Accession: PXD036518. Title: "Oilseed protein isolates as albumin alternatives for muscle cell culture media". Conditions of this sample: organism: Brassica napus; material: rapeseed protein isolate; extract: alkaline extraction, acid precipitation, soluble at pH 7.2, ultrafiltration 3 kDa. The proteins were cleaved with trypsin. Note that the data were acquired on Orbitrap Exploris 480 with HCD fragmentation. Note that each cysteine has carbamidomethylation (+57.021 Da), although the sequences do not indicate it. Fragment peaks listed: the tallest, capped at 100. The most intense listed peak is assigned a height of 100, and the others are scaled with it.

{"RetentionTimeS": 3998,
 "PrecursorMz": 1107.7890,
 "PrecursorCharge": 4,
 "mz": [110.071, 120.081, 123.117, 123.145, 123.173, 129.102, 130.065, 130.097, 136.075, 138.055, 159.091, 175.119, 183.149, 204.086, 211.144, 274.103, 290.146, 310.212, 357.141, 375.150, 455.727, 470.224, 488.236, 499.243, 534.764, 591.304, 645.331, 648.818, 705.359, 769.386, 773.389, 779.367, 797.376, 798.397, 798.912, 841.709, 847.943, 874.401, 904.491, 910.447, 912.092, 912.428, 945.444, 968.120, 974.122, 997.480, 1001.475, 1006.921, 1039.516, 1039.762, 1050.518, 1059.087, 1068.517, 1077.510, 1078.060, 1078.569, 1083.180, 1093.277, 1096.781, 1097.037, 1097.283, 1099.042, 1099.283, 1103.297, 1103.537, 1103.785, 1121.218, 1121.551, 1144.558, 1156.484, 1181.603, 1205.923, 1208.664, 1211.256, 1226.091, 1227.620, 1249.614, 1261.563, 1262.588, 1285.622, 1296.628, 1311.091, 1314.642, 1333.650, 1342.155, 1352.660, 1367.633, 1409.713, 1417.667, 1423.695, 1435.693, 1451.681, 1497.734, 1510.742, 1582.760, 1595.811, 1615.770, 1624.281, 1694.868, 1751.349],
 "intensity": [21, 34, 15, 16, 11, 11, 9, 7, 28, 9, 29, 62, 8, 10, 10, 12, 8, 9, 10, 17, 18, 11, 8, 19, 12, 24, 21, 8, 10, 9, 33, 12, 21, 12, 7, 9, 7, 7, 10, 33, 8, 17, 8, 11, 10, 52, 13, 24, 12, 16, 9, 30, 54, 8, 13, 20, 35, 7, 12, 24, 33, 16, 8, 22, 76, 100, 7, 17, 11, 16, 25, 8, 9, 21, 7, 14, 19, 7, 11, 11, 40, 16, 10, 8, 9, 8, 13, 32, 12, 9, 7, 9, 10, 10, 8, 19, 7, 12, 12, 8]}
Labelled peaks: 175.119 is y1 +R; 290.146 is y2 +D; 645.331 is y5 +NQL; 773.389 is y6 +Q; 910.447 is y7 +H; 455.727 is y7²⁺; 997.480 is y8 +S; 499.243 is y8²⁺; 1068.517 is y9 +A; 534.764 is y9²⁺; 1181.603 is y10 +L; 591.304 is y10²⁺; 1296.628 is y11 +D; 648.818 is y11²⁺; 1409.713 is y12 +L; 705.359 is y12²⁺; 1595.811 is y14 +SV; 1694.868 is y15 +V; 847.943 is y15²⁺; 904.491 is y16²⁺ +I; 1059.087 is y19²⁺ +PLV; 1342.155 is y24²⁺; 1423.695 is y25²⁺ +Y; 1211.256 is y32³⁺; 1039.516 is y37⁴⁺; 274.103 is b3 +TGD; 375.150 is b4 +T; 488.236 is b5 +I; 797.376 is b8 +ATH; 1050.518 is b11 +PGV; 1121.551 is b12 +A; 1249.614 is b13 +Q; 1435.693 is b14 +W; 1582.760 is b15 +F; 1006.921 is b18²⁺ +YND[+37.9559]; 1156.484 is b21²⁺ +GNQ; 1261.563 is b23²⁺ +PL; 1311.091 is b24²⁺ +V; 1367.633 is b25²⁺ +I; 1624.281 is b30²⁺; 1333.650 is y24-NH3²⁺; 357.141 is b4-H2O; 470.224 is b5-H2O; 779.367 is b8-H2O; 1451.681 is b27-H2O²⁺; 1615.770 is b30-NH3²⁺; 1751.349 is b33-NH3²⁺; 769.386 is a8; 1103.537 is p-NH3⁴⁺; 183.149 is int(PL-CO); 211.144 is int(PL); 310.212 is int(PLV); 110.071 is imm. H; 120.081 is imm. F; 136.075 is imm. Y; 159.091 is imm. W; 1039.762 is y37⁴⁺ 13C; 1103.785 is p-NH3⁴⁺ 13C
Match: TGDTIATHPGVAQWFYNDGNQPLVIVSVLDLASHQNQLDR plus a potassium ion in place of a proton (+37.956 Da), site not determined - strong